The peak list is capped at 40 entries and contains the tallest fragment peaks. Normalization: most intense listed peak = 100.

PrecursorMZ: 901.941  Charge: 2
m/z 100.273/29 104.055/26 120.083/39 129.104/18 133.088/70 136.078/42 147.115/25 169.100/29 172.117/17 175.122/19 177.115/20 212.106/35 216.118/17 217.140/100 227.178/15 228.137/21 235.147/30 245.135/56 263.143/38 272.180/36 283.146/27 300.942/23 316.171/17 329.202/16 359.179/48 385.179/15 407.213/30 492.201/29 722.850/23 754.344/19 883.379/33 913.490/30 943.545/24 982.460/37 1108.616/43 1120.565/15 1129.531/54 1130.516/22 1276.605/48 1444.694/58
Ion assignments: M immonium = 104.055, F immonium = 120.083, y1-H2O = 129.104, Y immonium = 136.078, y1 = 147.115, internal PA = 169.100, internal NP = 212.106, a2 = 217.140, internal IN = 228.137, b2 = 245.135, internal NPA = 283.146, internal PAF = 316.171, b3 = 359.179, y12^2 = 722.850, y6 = 754.344, y8 = 982.460, y9 = 1129.531, y10 = 1276.605, y12 = 1444.694
Hits: {"MINPAFFVENQYSDK": "99%"}
Modifications: none
Formula: C82H119N19O25S
Intensity explained: 56%
Backbone bonds with an ion: 7 of 14
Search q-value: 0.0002
Observed mass: 1801.867 Da
Stretches of unproven order: M1-I2, P4-A5, V8-E9, N10-D14

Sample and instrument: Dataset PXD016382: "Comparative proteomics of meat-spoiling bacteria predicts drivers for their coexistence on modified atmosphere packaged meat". Recorded for this sample: material: bacterial cells; medium: meat simulation medium; time: exponential growth phase. Proteins were proteolysed with trypsin. Run on Q Exactive HF-X, fragmented with HCD.